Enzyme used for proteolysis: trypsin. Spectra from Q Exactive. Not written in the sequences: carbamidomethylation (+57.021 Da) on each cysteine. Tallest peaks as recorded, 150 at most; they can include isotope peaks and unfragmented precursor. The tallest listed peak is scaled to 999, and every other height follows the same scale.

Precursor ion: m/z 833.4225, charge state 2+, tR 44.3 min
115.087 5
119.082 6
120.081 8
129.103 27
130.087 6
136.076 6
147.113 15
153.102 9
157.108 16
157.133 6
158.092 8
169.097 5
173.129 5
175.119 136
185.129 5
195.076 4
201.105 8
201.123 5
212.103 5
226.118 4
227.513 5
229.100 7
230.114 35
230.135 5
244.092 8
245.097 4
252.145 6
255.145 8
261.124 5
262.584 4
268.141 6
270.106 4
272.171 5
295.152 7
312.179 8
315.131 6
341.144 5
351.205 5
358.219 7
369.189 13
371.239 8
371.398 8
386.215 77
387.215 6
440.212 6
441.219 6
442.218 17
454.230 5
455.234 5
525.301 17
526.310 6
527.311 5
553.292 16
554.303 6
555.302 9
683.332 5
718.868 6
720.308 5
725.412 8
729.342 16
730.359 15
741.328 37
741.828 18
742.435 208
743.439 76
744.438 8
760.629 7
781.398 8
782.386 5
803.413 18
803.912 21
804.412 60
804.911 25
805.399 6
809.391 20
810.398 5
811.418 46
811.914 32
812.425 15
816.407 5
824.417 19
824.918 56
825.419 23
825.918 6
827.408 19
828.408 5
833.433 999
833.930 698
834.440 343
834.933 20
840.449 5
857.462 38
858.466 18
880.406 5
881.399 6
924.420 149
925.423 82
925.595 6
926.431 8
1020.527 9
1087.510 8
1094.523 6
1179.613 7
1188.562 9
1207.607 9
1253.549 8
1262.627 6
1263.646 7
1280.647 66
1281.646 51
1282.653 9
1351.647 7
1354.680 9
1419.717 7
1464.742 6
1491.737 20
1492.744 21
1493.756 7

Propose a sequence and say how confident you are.
#1 TQRPYYDGIIFHR, probability 0.90

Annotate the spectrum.
175.119: y1; 312.179: y2; 742.435: y6; 857.462: y7; 1020.527: y8; 1280.647: y10; 718.868: y11++; 230.114: b2; 386.215: b3; 809.391: b6; 924.420: b7; 1094.523: b9; 1207.607: b10; 1354.680: b11; 1491.737: b12; 157.108: y1-H2O; 158.092: y1-NH3; 295.152: y2-NH3; 442.218: y3-NH3; 555.302: y4-NH3; 725.412: y6-NH3; 1262.627: y10-H2O; 1419.717: y11-NH3; 212.103: b2-H2O; 369.189: b3-NH3; 358.219: a3; 781.398: a6; 1179.613: a10; 824.417: precursor-H2O++; 824.918: precursor-NH3++; 833.433: precursor++; 261.124: int(PY); 120.081: imm(F); 136.076: imm(Y); 387.215: b3 isotope; 743.439: y6 isotope; 744.438: y6 2nd isotope; 810.398: b6 isotope; 825.419: precursor-NH3++ isotope; 825.918: precursor-NH3++ 2nd isotope; 833.930: precursor++ isotope; 858.466: y7 isotope; 925.423: b7 isotope; 926.431: b7 2nd isotope; 1281.646: y10 isotope; 1282.653: y10 2nd isotope; 1492.744: b12 isotope; 1493.756: b12 2nd isotope

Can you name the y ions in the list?
y1, y2, y6, y7, y8, y10 and y11.

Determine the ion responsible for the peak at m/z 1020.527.
The ion observed at m/z 1020.527 is y8. It represents the last 8 residues (YDGIIFHR), charge 1+.

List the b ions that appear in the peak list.
b2, b3, b6, b7, b9, b10, b11 and b12.